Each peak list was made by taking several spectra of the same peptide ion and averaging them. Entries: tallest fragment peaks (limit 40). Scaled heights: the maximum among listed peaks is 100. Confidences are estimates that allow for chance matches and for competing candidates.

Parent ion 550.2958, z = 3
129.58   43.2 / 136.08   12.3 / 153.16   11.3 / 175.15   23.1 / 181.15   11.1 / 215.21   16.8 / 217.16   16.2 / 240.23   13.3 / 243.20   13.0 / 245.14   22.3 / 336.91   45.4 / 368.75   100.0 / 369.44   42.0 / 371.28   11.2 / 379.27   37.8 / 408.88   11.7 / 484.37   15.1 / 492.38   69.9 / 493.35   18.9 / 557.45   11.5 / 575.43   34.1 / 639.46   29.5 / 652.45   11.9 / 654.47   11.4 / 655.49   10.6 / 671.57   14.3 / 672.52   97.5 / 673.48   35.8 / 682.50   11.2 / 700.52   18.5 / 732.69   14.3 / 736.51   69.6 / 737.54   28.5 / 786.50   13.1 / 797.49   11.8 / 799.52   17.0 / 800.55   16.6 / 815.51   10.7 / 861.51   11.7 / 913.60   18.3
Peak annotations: 175.15: y1 | 379.27: y3 | 492.38: y4 | 639.46: y5 | 736.51: y6 | 368.75: y6^2 | 243.20: b2 | 371.28: b3 | 484.37: b4 | 700.52: b6 | 799.52: b7 | 913.60: b8 | 682.50: b6-H2O | 215.21: a2 | 672.52: a6 | 493.35: y4 iso1 | 737.54: y6 iso1
Possible sequences:
1) IEKLSEVNPM(+15.99)LGFR (prob. 0.99)
Modifications: oxidation on M10
Calculated monoisotopic mass: 1647.8654 Da
Bond coverage: 10 of 13

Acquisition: Species of origin: Zea mays. Fragmentation was carried out by HCD. Fragment tolerance: 0.5 m/z.